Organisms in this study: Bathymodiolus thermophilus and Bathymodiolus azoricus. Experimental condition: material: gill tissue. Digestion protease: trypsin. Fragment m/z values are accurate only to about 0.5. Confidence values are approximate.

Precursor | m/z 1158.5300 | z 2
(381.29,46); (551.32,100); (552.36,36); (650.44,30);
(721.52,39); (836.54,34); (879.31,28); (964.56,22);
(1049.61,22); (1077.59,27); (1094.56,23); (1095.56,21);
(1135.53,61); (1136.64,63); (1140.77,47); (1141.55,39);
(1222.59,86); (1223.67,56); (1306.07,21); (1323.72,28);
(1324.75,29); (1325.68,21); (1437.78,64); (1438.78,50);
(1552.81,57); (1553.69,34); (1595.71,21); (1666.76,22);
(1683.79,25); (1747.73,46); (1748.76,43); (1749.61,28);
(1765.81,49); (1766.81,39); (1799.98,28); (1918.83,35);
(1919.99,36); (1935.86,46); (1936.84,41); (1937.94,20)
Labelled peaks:
551.32	y5
1222.59	y12
1437.78	y14
1135.53	y11
1552.81	y15
1223.67	y12+i
1438.78	y14+i
1765.81	b17
381.29	y3
1935.86	b19
1747.73	b17-H2O
1748.76	b17-H2O+i
1936.84	b19+i
1766.81	b17+i
721.52	y7
552.36	y5+i
1919.99	b19-NH3+i
1918.83	b19-NH3
1553.69	y15+i
836.54	y8
650.44	y6
879.31	b8
1323.72	y13
1077.59	b10-NH3
1683.79	y16
1094.56	b10
1666.76	b16
1049.61	y20²⁺
964.56	y9
1595.71	b15
ID: FALDADMDNTSGNQDAVGIAYK, probability 0.99
Modified residues: none
Calculated monoisotopic mass: 2315.0376 Da
Precursor error: +3.4 ppm
Bonds covered: 13 of 21
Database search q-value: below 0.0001
Observed mass: 2315.045 Da
Stretches of unproven order: F1-A2, L3-D6, G12-N13, G18-I19, A20-K22